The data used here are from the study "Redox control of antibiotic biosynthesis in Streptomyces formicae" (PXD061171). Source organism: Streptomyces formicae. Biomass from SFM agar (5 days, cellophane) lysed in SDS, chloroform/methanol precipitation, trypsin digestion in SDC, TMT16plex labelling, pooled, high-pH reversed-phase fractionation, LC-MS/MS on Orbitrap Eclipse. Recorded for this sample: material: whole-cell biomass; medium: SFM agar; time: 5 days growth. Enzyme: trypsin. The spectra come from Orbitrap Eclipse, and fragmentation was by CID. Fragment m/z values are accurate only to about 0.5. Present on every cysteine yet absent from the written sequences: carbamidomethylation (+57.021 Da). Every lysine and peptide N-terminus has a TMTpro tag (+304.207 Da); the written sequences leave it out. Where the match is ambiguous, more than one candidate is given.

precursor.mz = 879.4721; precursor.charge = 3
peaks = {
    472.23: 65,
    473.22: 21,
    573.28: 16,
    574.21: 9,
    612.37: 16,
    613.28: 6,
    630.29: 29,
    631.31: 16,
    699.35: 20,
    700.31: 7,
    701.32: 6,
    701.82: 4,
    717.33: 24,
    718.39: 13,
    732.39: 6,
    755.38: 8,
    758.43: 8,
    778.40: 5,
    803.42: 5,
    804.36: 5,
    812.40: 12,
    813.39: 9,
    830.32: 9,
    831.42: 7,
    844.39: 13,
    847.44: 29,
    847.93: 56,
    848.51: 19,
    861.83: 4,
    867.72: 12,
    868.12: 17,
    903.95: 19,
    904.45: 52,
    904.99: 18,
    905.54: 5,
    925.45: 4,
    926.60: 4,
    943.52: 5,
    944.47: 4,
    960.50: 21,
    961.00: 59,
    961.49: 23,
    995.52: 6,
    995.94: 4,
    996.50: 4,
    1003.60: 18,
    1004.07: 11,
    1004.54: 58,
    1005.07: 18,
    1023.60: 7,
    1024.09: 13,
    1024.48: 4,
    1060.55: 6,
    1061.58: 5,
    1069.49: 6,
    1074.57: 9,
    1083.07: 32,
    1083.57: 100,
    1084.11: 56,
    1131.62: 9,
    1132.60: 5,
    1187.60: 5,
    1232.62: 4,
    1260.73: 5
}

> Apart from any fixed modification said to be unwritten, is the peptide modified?
No.

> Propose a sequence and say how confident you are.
{"AQWLTVGAEFTNALLSGTPEAR": "confident, 99%"}

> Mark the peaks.
y(4)+ at 472.23; y(4)+ isotope at 473.22; y(5)+ at 573.28; y(6)-H2O+ at 612.37; y(6)+ at 630.29; y(6)+ isotope at 631.31; y(7)-H2O+ at 699.35; y(7)+ at 717.33; y(7)+ isotope at 718.39; b(4)+ at 803.42; y(8)-H2O+ or b(12)++ at 812.40; y(8)+ at 830.32; b(13)++ at 847.93; b(14)++ at 903.95; y(9)-H2O+ at 925.45; y(9)+ at 943.52; y(9)+ isotope at 944.47; b(15)++ at 961.00; b(6)+ at 1003.60; b(16)++ at 1004.54; b(17)-H2O++ at 1023.60; b(7)+ at 1060.55; b(7)+ isotope at 1061.58; b(18)++ at 1083.57; b(8)+ or b(19)++ at 1131.62; b(9)+ at 1260.73

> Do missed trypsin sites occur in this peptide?
Missed cleavages: none.

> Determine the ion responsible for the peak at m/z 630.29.
Peak at m/z 630.29, assigned y(6)+: the last 6 residues (GTPEAR), charge 1+.

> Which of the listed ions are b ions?
b4, b6, b7, b9, b13, b14, b15, b16 and b18.

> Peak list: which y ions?
y4, y5, y6, y7, y8 and y9.